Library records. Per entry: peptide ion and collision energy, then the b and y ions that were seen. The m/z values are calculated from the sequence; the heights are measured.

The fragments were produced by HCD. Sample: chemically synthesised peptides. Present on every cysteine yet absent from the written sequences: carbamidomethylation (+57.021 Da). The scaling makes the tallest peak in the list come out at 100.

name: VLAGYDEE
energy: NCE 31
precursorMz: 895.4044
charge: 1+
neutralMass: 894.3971
mz: [148.060,213.160,277.103,284.197,341.218,392.130,555.193,612.215,619.309,683.252]
i: [31,100,19,27,38,41,14,13,14,29]
ion: ["y1+","b2+","y2+","b3+","b4+","y3+","y4+","y5+","b6+","y6+"]

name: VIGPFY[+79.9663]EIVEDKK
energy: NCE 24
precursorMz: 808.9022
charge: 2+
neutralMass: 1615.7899
mz: [147.113,213.160,270.181,275.208,390.235,519.277,618.346,674.315,702.826,759.368,860.472,886.375,999.459,1098.527,1103.502,1342.597,1347.623,1404.645]
i: [3,4,2,7,4,5,3,24,100,11,2,3,3,3,2,4,2,12]
ion: ["y1+","b2+","b3+","y2+","y3+","y4+","y5+","y10++","y11++","y12++","y7+","b7+","b8+","b9+","y8+","b11+","y10+","y11+"]

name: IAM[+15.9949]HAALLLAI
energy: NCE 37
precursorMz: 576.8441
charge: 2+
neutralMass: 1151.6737
mz: [132.102,185.128,203.139,306.152,332.164,362.694,419.236,469.223,540.260,611.297,724.381,837.465,950.549]
i: [33,12,35,3,3,3,2,7,28,64,100,56,7]
ion: ["y1+","b2+","y2+","b6++","b3+","b7++","b8++","b4+","b5+","b6+","b7+","b8+","b9+"]